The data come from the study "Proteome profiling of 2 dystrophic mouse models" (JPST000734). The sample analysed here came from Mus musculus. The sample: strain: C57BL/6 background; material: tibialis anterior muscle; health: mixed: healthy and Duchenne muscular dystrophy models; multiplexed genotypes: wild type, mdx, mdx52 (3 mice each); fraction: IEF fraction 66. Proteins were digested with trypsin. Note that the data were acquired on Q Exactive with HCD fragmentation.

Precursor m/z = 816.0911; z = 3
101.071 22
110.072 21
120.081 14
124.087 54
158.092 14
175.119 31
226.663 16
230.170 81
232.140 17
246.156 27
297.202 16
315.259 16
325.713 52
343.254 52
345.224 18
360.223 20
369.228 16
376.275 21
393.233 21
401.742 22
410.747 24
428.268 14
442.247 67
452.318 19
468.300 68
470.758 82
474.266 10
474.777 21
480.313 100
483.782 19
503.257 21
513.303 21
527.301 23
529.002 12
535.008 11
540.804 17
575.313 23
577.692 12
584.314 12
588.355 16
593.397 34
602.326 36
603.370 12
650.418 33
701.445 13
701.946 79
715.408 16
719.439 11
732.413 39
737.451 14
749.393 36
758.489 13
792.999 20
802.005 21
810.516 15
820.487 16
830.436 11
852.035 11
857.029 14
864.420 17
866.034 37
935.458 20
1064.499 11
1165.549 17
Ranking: {"(+229.16)-LHLGSTQNSLTEADFQELGR with an M+1 precursor": 0.85, "none of these": 0.15}
Matched intensity: 52%
Backbone bonds with an ion: 18 of 19
Order taken from the database: T6-Q7
What each peak is:
mz,ion
101.071,imm(Q)
110.072,imm(H)
120.081,imm(F)
158.092,y1-17
175.119,y1
230.170,whole tag
232.140,y2
297.202,b3^2
315.259,a1
325.713,b4^2
343.254,b1
345.224,y3
360.223,b5-18^2
369.228,b5^2
410.747,b6-18^2
452.318,a2
474.266,y4
474.777,b7-18^2
480.313,b2
483.782,b7^2
540.804,b8^2
575.313,b9-18^2
584.314,b9^2
593.397,b3
602.326,y5
650.418,b4
719.439,b5-18
737.451,b5
749.393,y6
820.487,b6-18
864.420,y7
935.458,y8
1064.499,y9
1165.549,y10